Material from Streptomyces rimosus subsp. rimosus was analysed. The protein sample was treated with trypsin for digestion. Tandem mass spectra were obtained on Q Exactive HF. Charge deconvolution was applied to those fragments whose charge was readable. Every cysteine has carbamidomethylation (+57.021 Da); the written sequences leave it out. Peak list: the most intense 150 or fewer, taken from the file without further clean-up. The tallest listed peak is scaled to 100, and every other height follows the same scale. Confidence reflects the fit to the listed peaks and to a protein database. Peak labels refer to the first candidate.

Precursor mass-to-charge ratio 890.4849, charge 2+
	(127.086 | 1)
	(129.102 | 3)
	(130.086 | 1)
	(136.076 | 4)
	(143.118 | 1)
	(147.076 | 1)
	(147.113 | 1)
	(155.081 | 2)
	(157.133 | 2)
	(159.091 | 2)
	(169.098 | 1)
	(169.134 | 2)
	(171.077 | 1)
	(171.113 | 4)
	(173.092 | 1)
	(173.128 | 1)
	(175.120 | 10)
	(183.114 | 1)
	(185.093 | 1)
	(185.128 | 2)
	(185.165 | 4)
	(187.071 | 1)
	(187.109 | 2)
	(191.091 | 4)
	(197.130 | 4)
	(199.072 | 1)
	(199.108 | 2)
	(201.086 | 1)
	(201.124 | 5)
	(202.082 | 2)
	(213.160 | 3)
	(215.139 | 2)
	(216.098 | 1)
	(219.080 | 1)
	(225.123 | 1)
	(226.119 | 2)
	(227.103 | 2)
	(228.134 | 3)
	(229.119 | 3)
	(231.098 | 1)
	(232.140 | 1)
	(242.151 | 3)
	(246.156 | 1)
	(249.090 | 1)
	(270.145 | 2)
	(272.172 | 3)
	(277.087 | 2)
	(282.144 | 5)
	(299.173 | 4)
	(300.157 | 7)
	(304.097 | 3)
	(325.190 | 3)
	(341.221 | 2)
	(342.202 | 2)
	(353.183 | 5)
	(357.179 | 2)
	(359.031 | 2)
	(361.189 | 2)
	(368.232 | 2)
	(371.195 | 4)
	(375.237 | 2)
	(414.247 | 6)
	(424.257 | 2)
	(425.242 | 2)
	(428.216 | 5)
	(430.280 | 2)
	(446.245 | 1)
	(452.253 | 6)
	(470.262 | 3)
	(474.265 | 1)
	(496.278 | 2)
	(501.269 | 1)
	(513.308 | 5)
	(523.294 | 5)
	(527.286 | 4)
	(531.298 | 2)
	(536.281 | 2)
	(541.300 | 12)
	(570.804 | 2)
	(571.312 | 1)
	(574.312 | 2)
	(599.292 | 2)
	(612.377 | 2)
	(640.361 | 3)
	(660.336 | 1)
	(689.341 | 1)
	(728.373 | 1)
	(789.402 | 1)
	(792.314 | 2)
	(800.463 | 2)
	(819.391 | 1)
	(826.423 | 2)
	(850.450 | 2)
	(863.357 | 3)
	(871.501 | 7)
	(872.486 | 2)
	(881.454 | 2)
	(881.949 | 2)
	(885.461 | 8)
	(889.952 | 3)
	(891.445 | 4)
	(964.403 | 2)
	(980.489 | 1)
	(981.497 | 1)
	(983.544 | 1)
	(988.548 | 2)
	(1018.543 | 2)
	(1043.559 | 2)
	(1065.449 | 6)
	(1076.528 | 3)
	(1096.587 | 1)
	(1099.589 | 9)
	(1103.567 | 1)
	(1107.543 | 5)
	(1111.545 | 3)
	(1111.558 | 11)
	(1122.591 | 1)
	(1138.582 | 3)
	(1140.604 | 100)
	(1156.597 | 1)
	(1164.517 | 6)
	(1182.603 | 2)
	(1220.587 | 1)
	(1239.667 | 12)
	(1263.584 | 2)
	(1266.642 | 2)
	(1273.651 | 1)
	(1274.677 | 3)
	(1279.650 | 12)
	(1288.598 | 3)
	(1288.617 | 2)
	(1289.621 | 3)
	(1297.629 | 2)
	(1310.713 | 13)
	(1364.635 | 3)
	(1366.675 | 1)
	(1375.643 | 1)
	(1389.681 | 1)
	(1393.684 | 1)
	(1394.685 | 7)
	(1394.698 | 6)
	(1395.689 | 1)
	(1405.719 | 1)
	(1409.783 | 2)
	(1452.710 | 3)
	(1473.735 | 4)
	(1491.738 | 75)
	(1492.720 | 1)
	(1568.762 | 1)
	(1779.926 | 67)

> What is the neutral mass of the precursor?
1778.955 Da. Working: subtract the proton mass 1.00728 from the m/z, then multiply by 2.

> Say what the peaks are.
175.120 y1 +R; 246.156 y2 +A; 414.247 y4 +PA; 612.377 y6 +VV; 800.463 y8 +ST; 871.501 y9 +A; 1043.559 y11 +GD; 1140.604 y12 +P; 570.804 y12++; 1239.667 y13 +V; 1310.713 y14 +A; 1409.783 y15 +V; 300.157 b3 +EIG; 371.195 b4 +A; 470.262 b5 +V; 541.300 b6 +A; 640.361 b7 +V; 1122.591 y12-H2O; 225.123 b2-H2O; 282.144 b3-H2O; 353.183 b4-H2O; 452.253 b5-H2O; 523.294 b6-H2O; 215.139 a2; 513.308 a6; 228.134 GAV internal; 242.151 IGA internal; 299.173 GAVA internal; 325.190 AVPG internal; 341.221 IGAV internal

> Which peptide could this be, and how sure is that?
EIGAVAVPGDASTVVPAAR (secure)